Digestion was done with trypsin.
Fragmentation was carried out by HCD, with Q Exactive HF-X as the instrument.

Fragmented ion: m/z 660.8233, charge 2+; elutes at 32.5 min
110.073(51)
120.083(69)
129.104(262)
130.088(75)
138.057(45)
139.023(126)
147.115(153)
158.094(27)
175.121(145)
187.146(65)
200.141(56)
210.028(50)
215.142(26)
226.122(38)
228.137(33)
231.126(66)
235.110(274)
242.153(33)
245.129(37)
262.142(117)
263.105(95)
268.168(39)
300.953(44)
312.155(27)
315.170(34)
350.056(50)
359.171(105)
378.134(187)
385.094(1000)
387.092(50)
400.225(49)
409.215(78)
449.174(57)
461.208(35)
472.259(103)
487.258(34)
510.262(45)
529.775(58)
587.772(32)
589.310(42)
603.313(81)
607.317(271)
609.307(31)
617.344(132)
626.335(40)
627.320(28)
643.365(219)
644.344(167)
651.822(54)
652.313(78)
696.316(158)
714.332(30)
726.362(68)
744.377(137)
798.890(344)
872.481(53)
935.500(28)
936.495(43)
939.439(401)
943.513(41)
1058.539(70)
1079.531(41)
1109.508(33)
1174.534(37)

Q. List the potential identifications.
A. DFDAKHPTFDK
Reliability: 99%
Close rivals: none

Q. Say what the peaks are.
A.
- imm H, 110.07
- imm F, 120.08
- y(1)-H2O+, 129.10
- y(1)-NH3+, 130.09
- y(1)+, 147.12
- a(2)+, 235.11
- y(2)+, 262.14
- b(2)+, 263.11
- internal DAK, 315.17
- b(3)+, 378.13
- y(3)+, 409.22
- b(4)+, 449.17
- internal PTFD, 461.21
- y(8)++, 472.26
- y(4)+, 510.26
- y(9)++, 529.78
- b(10)++, 587.77
- y(5)-H2O+, 589.31
- y(10)++, 603.31
- y(5)+, 607.32
- precursor-H2O++, 651.82
- precursor-NH3++, 652.31
- b(6)-H2O+, 696.32
- b(6)+, 714.33
- y(6)-H2O+, 726.36
- y(6)+, 744.38
- y(7)+, 872.48
- y(8)+, 943.51
- y(9)+, 1058.54
- b(10)+, 1174.53

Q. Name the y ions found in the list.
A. y1, y2, y3, y4, y5, y6, y7, y8, y9 and y10.

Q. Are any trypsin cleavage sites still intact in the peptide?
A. 1 missed, following K5.